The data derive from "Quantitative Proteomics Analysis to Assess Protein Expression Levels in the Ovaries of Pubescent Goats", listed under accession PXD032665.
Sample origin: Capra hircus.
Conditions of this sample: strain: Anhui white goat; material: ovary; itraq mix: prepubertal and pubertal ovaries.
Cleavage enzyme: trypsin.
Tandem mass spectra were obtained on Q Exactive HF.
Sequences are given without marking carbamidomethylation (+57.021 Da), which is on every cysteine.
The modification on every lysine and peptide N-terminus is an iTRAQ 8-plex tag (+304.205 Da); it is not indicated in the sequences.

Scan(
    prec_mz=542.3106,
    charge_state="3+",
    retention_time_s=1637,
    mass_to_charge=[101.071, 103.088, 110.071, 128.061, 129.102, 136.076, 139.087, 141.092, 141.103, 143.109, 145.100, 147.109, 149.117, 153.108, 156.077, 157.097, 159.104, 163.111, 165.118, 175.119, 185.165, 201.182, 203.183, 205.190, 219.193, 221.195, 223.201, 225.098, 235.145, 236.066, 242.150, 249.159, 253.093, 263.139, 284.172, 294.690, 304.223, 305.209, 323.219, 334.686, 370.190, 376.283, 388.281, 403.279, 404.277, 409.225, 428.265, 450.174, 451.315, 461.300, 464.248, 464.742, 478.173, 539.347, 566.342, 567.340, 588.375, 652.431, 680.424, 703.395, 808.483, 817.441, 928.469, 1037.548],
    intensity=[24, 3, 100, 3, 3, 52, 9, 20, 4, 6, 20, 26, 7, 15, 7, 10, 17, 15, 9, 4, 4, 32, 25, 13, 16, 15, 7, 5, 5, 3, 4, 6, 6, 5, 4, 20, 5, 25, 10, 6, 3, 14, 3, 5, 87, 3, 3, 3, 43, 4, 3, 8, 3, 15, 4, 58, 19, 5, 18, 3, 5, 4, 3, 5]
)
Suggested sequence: VYLQNDHK (99%)
Modified residues: only the fixed ones | Calculated mass: 1623.9194 Da | Mass error: -5.8 ppm | Share of listed intensity explained: 59% | Bond coverage: 7 of 7 | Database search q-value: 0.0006 | Precursor neutral mass: 1623.910 Da
Assigned peaks:
| m/z | ion |
|---|---|
| 101.071 | Q immonium |
| 110.071 | H immonium |
| 136.076 | Y immonium |
| 225.098 | int. DH-CO |
| 242.150 | int. LQ |
| 253.093 | int. DH |
| 294.690 | y2(2+) |
| 305.209 | tag ion |
| 376.283 | a1 |
| 404.277 | b1 |
| 409.225 | y4(2+) |
| 451.315 | y1 |
| 464.248 | y5-H2O(2+) |
| 464.742 | y5-NH3(2+) |
| 539.347 | a2 |
| 567.340 | b2 |
| 588.375 | y2 |
| 652.431 | a3 |
| 680.424 | b3 |
| 703.395 | y3 |
| 808.483 | b4 |
| 817.441 | y4 |
| 928.469 | y5-NH3 |
| 1037.548 | b6 |